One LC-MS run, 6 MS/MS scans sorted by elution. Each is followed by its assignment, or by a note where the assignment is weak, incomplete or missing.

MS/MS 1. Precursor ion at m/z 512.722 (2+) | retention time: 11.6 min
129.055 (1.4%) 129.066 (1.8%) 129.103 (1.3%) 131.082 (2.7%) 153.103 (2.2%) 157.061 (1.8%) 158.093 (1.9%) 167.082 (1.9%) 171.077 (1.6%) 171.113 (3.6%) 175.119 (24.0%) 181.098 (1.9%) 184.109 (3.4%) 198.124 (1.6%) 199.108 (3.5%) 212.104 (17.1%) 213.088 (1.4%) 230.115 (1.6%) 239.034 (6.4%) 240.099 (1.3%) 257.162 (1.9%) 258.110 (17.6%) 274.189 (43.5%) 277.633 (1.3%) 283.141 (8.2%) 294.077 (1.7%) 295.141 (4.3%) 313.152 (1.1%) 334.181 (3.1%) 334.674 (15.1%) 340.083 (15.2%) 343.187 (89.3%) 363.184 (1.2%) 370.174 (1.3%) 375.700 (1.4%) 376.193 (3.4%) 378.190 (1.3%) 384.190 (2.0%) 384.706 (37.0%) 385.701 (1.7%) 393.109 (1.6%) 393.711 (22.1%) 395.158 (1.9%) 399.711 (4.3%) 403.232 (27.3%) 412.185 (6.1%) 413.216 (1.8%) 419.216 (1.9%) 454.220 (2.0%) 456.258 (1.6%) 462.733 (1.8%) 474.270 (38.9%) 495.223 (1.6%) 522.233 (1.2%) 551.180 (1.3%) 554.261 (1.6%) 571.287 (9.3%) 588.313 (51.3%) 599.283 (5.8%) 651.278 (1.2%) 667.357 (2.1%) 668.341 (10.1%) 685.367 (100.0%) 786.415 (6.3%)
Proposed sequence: SC(+47.98)TPNAEVR
Confidence: 0.90
Elemental formula: C38H65N13O18S
Monoisotopic mass: 1023.4291 Da
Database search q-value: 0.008
Measured neutral mass: 1023.429 Da
Ions assigned: y1-NH3 (158.093); int TP-CO (171.113); y1 (175.119); int TP-H2O (181.098); int PN-CO (184.109); int TP (199.108); int PN (212.104); b2 (239.034); y2-NH3 (257.162); y2 (274.189); int PNA (283.141); int TPN-H2O (295.141); int TPN (313.152); y6-H2O²⁺ (334.181); y6-NH3²⁺ (334.674); b3 (340.083); y6²⁺ (343.187); int TPNA (384.190); y7-H2O²⁺ (384.706); y7²⁺ (393.711); y3 (403.232); int PNAE (412.185); y4-H2O (456.258); y4 (474.270); b5 (551.180); y5-NH3 (571.287); y5 (588.313); y6-H2O (667.357); y6-NH3 (668.341); y6 (685.367); y7 (786.415)

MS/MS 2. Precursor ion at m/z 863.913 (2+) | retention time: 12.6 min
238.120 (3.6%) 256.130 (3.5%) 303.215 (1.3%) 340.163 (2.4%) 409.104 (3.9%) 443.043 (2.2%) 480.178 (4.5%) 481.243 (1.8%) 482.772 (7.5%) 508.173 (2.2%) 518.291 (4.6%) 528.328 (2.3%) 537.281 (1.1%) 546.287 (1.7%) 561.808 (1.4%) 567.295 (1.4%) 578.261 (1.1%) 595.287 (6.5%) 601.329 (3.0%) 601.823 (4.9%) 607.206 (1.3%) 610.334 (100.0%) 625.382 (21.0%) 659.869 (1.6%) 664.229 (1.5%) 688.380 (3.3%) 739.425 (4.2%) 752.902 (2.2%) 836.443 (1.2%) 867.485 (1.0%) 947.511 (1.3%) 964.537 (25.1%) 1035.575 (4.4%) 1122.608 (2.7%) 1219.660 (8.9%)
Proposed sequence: AC(+47.98)EGVPSAPQNPPQRK
Confidence: 0.90
Elemental formula: C70H115N23O26S
Monoisotopic mass: 1725.8104 Da
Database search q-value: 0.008
Taxon: Homo sapiens
Measured neutral mass: 1725.811 Da
Ions assigned: int PSA-H2O (238.120); int PSA (256.130); y2 (303.215); int PQN (340.163); b4 (409.104); a5 (480.178); int PSAPQ (481.243); y8²⁺ (482.772); b5 (508.173); y9²⁺ (518.291); y4 (528.328); y10²⁺ (561.808); int PSAPQN (595.287); y11-H2O²⁺ (601.329); y11-NH3²⁺ (601.823); y11²⁺ (610.334); y5 (625.382); y12²⁺ (659.869); y13²⁺ (688.380); y6 (739.425); y14²⁺ (752.902); y7 (867.485); y8-NH3 (947.511); y8 (964.537); y9 (1035.575); y10 (1122.608); y11 (1219.660)

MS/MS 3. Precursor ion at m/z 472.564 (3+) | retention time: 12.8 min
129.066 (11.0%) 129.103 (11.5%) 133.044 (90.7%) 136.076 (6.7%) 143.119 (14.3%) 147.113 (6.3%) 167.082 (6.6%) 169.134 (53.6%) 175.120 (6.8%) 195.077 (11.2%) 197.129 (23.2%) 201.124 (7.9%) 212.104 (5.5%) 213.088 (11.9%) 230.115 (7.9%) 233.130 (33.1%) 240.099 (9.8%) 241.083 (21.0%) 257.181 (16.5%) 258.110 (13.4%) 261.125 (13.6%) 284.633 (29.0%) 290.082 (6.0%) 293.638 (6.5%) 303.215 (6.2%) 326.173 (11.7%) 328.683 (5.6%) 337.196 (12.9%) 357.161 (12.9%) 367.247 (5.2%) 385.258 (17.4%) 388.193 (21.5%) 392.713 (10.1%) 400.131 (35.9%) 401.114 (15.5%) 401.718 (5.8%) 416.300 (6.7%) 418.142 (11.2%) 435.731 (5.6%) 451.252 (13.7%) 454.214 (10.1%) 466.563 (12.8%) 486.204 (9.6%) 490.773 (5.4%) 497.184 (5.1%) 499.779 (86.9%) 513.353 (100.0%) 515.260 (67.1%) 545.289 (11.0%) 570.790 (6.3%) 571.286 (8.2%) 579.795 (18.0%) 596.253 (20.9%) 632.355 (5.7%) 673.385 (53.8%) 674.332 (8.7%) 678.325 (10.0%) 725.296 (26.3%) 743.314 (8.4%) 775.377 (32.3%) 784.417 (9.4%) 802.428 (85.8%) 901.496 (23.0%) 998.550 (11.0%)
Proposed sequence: none found
Measured neutral mass: 1414.670 Da

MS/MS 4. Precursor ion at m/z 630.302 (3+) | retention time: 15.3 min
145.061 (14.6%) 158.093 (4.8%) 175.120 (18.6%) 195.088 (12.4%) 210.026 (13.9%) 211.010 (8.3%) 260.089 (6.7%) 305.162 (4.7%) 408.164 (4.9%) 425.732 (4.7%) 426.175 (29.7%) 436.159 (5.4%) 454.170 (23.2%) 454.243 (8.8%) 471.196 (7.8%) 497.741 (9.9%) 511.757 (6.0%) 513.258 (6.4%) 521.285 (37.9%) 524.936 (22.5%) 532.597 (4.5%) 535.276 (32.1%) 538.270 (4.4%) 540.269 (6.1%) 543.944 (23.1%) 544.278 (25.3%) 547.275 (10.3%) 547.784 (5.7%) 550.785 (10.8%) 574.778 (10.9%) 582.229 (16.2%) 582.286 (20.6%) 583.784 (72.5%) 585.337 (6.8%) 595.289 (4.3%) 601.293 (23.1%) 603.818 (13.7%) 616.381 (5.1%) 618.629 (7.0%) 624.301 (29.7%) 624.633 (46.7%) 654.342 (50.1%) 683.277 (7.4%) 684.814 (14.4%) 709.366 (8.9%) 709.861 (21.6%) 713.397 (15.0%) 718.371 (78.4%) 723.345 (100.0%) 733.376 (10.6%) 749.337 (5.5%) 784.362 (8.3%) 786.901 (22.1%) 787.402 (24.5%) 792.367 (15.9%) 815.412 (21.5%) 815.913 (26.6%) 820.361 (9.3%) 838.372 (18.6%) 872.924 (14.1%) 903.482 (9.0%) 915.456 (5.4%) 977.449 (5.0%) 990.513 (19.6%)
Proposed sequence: SGDGHQTLVRN(+0.98)SDQAFR
Confidence: 0.99
Elemental formula: C77H121N27O29
Monoisotopic mass: 1887.8824 Da
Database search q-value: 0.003
Taxon: Homo sapiens
Measured neutral mass: 1887.884 Da
Ions assigned: b2 (145.061); y1-NH3 (158.093); y1 (175.120); int GH (195.088); b3 (260.089); y2-NH3 (305.162); a5 (426.175); b5-H2O (436.159); b5 (454.170); y8²⁺ (497.741); y4 (521.285); y9-H2O²⁺ (538.270); y14³⁺ (543.944); y14³⁺ isotope (544.278); y9²⁺ (547.275); b11-H2O²⁺ (574.778); b6 (582.229); y15³⁺ (582.286); b11²⁺ (583.784); y16³⁺ (601.293); y10²⁺ (603.818); p-H2O³⁺ (624.301); p-NH3³⁺ (624.633); y11²⁺ (654.342); b7 (683.277); b13²⁺ (684.814); y12-H2O²⁺ (709.366); y12-NH3²⁺ (709.861); y12²⁺ (718.371); y6 (723.345); b15²⁺ (784.362); y13²⁺ (786.901); y13²⁺ isotope (787.402); y14²⁺ (815.412); y14²⁺ isotope (815.913); y7-H2O (820.361); y7 (838.372); y15²⁺ (872.924); y8-NH3 (977.449)

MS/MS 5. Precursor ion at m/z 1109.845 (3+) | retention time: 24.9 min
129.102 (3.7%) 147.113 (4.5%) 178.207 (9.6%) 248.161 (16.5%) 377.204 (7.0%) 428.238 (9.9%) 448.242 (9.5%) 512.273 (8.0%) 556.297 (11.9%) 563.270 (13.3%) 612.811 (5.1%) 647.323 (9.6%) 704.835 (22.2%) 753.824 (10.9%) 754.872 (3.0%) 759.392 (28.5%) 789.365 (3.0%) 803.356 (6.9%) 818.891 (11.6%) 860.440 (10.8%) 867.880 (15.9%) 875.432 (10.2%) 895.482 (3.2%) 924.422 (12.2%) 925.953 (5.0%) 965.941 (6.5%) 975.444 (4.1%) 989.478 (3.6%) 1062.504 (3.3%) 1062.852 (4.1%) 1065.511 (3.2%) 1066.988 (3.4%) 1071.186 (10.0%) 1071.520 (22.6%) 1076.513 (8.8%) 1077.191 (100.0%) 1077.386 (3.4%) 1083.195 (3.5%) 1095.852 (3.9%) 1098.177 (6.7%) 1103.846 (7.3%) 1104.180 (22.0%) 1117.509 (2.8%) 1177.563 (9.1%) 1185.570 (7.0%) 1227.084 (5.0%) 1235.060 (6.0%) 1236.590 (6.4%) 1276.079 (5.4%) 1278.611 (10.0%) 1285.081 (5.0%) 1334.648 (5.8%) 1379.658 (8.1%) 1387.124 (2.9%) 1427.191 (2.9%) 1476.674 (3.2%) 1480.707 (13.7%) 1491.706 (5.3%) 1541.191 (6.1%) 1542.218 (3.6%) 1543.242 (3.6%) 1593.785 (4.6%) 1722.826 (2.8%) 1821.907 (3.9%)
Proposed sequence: RRDQPLEQSNS(+79.97)DVEITTTTSETPVGEETK
Confidence: 0.90
Alternatives: RRDQPLEQS(+79.97)NSDVEITTTTSETPVGEETK (confidence 0.10)
Too few site-determining ions to place the modification firmly.
Elemental formula: C132H220N39O59P
Monoisotopic mass: 3326.5151 Da
Taxon: Homo sapiens
Measured neutral mass: 3326.513 Da
Ions assigned, assuming the first: y1-H2O (129.102); y1 (147.113); y2 (248.161); y3 (377.204); b3 (428.238); b7²⁺ (448.242); b8²⁺ (512.273); b4 (556.297); y5 (563.270); b10²⁺ (612.811); b11-H3PO4²⁺ (647.323); b12-H3PO4²⁺ (704.835); b12²⁺ (753.824); y7 (759.392); b13²⁺ (803.356); b14-H3PO4²⁺ (818.891); y8 (860.440); b14²⁺ (867.880); b15-H3PO4²⁺ (875.432); b7 (895.482); b15²⁺ (924.422); b16-H3PO4²⁺ (925.953); b16-H2O²⁺ (965.941); y9 (989.478); b18-H2O²⁺ (1066.988); y10 (1076.513); p-H3PO4³⁺ (1077.191); p-H2O³⁺ (1103.846); p-NH3³⁺ (1104.180); b19-H2O²⁺ (1117.509); y11 (1177.563); b21-H3PO4²⁺ (1185.570); b22-H2O²⁺ (1276.079); y12 (1278.611); b22²⁺ (1285.081); y13 (1379.658); b26-H3PO4²⁺ (1427.191); y14 (1480.707); b27-H3PO4²⁺ (1491.706); b28-H3PO4²⁺ (1542.218); y15 (1593.785); y16 (1722.826); y17 (1821.907)

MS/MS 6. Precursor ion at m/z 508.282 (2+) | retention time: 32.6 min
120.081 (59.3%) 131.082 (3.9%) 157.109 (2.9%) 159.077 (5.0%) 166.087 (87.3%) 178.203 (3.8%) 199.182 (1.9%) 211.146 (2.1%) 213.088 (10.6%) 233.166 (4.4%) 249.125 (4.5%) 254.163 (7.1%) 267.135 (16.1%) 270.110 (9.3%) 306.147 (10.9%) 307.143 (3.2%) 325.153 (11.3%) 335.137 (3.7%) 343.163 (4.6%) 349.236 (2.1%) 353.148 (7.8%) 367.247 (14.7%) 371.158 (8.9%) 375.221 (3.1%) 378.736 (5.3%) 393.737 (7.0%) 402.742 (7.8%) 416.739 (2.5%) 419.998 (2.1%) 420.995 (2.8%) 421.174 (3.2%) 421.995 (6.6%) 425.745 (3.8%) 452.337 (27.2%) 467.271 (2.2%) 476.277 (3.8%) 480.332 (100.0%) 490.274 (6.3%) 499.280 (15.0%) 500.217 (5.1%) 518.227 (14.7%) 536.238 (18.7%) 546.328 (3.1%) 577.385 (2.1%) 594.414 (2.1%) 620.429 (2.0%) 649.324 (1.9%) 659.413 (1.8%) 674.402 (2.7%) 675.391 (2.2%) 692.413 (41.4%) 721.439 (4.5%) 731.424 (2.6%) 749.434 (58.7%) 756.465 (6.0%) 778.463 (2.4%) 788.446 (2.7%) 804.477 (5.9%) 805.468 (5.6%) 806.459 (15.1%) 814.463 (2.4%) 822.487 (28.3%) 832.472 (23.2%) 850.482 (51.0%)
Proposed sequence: RPLLPDGTF
Confidence: 0.99
Elemental formula: C47H74N12O13
Monoisotopic mass: 1014.5498 Da
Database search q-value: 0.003
Taxon: Homo sapiens
Measured neutral mass: 1014.549 Da
Ions assigned: imm F (120.081); int GT-CO (131.082); int GT (159.077); y1 (166.087); int PL (211.146); int PD (213.088); y2-H2O (249.125); b2 (254.163); y2 (267.135); int PDG (270.110); y3-H2O (306.147); b3-H2O (349.236); b3 (367.247); int PDGT (371.158); b7²⁺ (375.221); b8-H2O²⁺ (416.739); y4-H2O (421.174); b8²⁺ (425.745); a4 (452.337); b4 (480.332); p-H2O²⁺ (499.280); y5-H2O (518.227); y5 (536.238); b5 (577.385); y6 (649.324); b6-H2O (674.402); b6-NH3 (675.391); b6 (692.413); a7 (721.439); b7-H2O (731.424); b7 (749.434); a8 (822.487); b8-H2O (832.472); b8 (850.482)

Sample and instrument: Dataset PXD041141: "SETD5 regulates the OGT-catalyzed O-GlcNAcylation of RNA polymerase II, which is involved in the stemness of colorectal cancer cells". In terms of species, the sample is from Homo sapiens. Sample details: material: cells; genotype: overexpression of Flag-tagged SETD5 and OGT; treatment: Thiamet-G (OGA inhibitor); extract: anti-FLAG immunoprecipitation, SETD5 gel band in-gel tryptic digest. Digestion enzyme: trypsin. Acquisition: HCD on Orbitrap Fusion Lumos.